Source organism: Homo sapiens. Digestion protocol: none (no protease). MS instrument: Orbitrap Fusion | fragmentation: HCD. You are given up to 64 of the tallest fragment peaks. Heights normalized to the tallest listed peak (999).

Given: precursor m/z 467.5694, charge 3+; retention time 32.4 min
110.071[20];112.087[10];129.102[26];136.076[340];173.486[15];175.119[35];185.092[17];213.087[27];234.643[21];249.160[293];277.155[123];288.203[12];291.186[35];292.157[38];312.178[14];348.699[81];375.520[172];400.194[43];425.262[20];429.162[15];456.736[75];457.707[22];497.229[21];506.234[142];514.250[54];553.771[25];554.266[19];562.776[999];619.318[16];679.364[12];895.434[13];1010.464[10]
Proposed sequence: YLPDTDDRHRI
Estimated confidence: very strong, 99%
PTMs: none; Elemental formula: C60H93N19O20; Explained intensity: 86%; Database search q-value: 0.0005; Protein: Transcription factor p65 (RELA, Q04206); Species: Homo sapiens; Stretches of unproven order: T5-D6, R10-I11
Marked peaks: 110.071 [imm. H]; 112.087 [imm. R-NH3]; 136.076 [imm. Y]; 185.092 [int. PD-CO]; 213.087 [int. PD]; 249.160 [a2]; 277.155 [b2]; 288.203 [y2]; 291.186 [y4 2+]; 348.699 [y5 2+]; 375.520 [y9 3+]; 425.262 [y3]; 429.162 [int. PDTD]; 456.736 [y7 2+]; 514.250 [y8 2+]; 553.771 [y9-H2O 2+]; 554.266 [y9-NH3 2+]; 562.776 [y9 2+]; 619.318 [y10 2+]; 679.364 [y5-NH3]; 895.434 [y7-NH3]; 1010.464 [y8-NH3]